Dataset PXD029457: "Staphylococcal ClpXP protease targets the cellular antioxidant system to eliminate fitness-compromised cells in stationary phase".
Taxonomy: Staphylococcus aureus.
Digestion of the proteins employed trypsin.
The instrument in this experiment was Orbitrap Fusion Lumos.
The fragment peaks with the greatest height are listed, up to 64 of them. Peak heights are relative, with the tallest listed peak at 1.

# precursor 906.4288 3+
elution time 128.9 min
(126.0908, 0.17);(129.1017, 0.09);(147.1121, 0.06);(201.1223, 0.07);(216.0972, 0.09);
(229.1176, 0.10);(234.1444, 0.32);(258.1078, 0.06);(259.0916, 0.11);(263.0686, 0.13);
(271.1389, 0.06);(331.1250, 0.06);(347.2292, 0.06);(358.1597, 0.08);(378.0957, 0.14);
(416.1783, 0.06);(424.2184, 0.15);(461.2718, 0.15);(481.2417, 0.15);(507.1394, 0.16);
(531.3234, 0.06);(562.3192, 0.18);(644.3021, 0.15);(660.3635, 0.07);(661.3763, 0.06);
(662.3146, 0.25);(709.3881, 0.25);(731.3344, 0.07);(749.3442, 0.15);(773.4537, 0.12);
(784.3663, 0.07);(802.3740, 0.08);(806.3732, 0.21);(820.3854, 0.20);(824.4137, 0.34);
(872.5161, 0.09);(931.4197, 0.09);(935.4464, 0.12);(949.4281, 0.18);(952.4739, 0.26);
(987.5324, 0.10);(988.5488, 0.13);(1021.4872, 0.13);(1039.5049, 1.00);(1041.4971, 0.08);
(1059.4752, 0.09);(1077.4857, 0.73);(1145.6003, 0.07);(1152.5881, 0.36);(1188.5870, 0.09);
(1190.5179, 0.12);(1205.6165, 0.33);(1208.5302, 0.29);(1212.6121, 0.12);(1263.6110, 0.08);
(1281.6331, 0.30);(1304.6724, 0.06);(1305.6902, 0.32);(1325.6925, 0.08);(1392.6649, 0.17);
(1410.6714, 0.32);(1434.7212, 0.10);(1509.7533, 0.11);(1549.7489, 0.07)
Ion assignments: y(1)-H2O 129.1017, y(1) 147.1121, int(LS) 201.1223, int(SQ) 216.0972, int(VE) 229.1176, y(2) 234.1444, int(EQ) 258.1078, int(EE) 259.0916, int(SQD) 331.1250, y(3) 347.2292, int(VEE) 358.1597, int(SAEQ) 416.1783, b(4)-H2O 424.2184, y(4) 461.2718, b(5)-H2O 481.2417, y(5) 562.3192, b(6)-H2O 644.3021, b(6) 662.3146, y(6) 709.3881, b(7)-H2O 731.3344, b(7) 749.3442, b(8)-H2O 802.3740, b(8) 820.3854, y(7) 824.4137, b(9)-H2O 931.4197, y(8)-NH3 935.4464, b(9) 949.4281, y(8) 952.4739, y(9)-H2O 1021.4872, y(9) 1039.5049, b(10)-H2O 1059.4752, b(10) 1077.4857, y(10) 1152.5881, b(11)-H2O 1190.5179, b(11) 1208.5302, y(11)-H2O 1263.6110, y(11) 1281.6331, y(12)-H2O 1392.6649, y(12) 1410.6714, y(13) 1509.7533
Peptide candidates:
1. [Acetyl]-EAAKGYSAEQMVEELSQDFTNISK	leaning, 80%
2. anything else	doubtful, 20%
Observed mass: 2716.265 Da